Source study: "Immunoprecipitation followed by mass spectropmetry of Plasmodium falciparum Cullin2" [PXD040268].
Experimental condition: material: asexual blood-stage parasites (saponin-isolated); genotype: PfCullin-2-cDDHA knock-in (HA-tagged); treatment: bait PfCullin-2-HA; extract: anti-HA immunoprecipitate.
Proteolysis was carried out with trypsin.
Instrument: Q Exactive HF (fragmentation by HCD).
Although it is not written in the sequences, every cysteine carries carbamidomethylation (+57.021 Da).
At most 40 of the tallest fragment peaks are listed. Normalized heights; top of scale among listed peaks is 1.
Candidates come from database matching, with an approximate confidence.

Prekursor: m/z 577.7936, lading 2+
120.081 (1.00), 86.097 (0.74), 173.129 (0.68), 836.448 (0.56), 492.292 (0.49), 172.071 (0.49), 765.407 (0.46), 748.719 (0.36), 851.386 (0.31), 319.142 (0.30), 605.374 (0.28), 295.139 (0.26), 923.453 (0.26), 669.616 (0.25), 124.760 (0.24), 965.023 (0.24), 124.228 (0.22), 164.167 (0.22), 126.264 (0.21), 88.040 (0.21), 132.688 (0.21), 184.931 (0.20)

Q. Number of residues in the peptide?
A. Residues: 10.

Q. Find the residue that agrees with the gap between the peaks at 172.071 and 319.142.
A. Here the gap is 147.071, a match for phenylalanine (F) with its residue mass of 147.068.

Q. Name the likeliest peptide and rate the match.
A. NGFACLFLGR
Reliability: 99%

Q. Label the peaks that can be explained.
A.
mz,ion
86.097,imm. L/I
120.081,imm. F
172.071,b(2)+
319.142,b(3)+
492.292,y(4)+
605.374,y(5)+
765.407,y(6)+
836.448,y(7)+
923.453,b(8)+

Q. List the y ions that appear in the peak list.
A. y4, y5, y6 and y7.

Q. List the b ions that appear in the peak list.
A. b2, b3 and b8.

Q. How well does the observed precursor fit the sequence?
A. Using the theoretical m/z of 577.7924, one obtains an error of +2.1 ppm.

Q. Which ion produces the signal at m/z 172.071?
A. Peak at m/z 172.071, assigned b(2)+: the first 2 residues (NG), charge 1+.